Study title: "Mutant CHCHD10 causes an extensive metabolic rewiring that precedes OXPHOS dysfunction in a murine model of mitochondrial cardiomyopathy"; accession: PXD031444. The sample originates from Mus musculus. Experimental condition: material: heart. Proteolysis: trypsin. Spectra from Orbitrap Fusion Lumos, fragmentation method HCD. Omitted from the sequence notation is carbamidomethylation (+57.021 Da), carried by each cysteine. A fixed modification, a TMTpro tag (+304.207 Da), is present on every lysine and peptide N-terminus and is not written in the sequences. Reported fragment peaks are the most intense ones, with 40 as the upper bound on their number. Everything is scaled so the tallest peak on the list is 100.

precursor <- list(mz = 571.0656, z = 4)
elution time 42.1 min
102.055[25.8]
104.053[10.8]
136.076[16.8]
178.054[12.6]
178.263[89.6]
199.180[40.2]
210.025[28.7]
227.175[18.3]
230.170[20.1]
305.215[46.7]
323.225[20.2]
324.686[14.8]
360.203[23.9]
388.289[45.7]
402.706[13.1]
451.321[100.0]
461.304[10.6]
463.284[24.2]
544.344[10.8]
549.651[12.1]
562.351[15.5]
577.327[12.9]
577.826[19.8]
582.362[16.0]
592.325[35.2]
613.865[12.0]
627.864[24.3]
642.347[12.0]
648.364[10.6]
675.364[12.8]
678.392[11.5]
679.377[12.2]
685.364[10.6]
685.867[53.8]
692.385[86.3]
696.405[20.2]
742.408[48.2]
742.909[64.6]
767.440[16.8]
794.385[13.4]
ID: SAETEKEMANMK 99%
Molecular formula: C78[13C]21H168N18[15N]6O31S2
Precursor error: +2.5 ppm
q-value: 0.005
Annotated peaks: {"imm. E": 102.06, "imm. M": 104.05, "cleaved tag": 305.22, "y1": 451.32, "b2": 463.28, "y2": 582.36, "b3": 592.33, "b6(2+)": 627.86, "b4-18": 675.36, "y3-18": 678.39, "y3-17": 679.38, "b7(2+)": 692.39, "y3": 696.41, "y4": 767.44}